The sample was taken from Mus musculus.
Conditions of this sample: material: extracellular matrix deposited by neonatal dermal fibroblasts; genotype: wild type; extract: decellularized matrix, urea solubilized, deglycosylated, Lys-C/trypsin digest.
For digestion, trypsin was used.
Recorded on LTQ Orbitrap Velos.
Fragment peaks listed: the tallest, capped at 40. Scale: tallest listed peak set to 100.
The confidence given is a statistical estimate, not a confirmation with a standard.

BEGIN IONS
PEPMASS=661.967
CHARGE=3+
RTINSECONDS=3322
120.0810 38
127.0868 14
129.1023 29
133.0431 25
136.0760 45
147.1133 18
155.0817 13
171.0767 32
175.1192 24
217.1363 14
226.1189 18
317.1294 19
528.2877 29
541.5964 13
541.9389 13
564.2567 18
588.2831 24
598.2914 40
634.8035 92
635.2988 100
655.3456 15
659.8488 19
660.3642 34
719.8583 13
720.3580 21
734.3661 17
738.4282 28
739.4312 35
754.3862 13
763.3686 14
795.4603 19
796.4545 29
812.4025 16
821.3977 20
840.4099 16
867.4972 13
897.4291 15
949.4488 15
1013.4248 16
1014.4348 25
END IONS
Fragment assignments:
133.0431,a1
175.1192,y1
317.1294,b3
564.2567,y5
635.2988,y6
734.3661,y7
821.3977,y8
949.4488,y9
Shortlist:
1. C[Carbamidomethyl]GVMAVSGLC[Carbamidomethyl]QSVAASC[Carbamidomethyl]AR - 0.90
Formula: C77H134N26O27S4 | Monoisotopic mass: 1982.8795 Da | Explained intensity: 23% | Neutral mass: 1982.879 Da | Order not shown by the fragments: C1-V3, M4-C10, A15-A18